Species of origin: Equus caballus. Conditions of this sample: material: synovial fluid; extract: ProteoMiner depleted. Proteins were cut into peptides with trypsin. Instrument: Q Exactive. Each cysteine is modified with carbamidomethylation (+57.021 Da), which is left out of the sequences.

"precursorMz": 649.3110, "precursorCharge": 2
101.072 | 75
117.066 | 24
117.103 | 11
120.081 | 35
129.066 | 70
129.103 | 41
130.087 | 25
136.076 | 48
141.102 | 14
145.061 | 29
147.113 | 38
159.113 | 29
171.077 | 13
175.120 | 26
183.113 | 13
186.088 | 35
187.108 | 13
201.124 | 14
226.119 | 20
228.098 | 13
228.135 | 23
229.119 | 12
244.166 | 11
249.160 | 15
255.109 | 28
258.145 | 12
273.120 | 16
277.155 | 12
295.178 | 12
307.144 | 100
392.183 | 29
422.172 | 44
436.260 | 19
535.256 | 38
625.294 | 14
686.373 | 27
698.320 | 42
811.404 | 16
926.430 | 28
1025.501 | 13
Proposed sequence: GAGSVDLYLDCK
Reliability: confident
Mods: only the fixed ones
Theoretical neutral mass: 1296.6020 Da
Share of listed intensity explained: 76%
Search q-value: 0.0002
Protein match: Thrombospondin-4 (THBS4, F7E0P3)
Residues: 137-148
Protein's organism: Equus caballus
Observed mass: 1296.607 Da
Residues the ladder does not order: G1-A2
Identified fragments: 307.14 is y2; 101.07 is a2; 129.07 is b2; 136.08 is imm. Y; 422.17 is y3; 698.32 is y5; 129.10 is y1-H2O; 535.26 is y4; 147.11 is y1; 186.09 is b3; 159.11 is int SV-CO; 145.06 is int GS; 392.18 is int DLY; 926.43 is y7; 255.11 is b4-H2O; 130.09 is y1-NH3; 117.07 is int GS-CO; 273.12 is b4; 811.40 is y6; 249.16 is int LY-CO; 201.12 is int DL-CO; 187.11 is int SV; 1025.50 is y8; 229.12 is int DL; 277.16 is int LY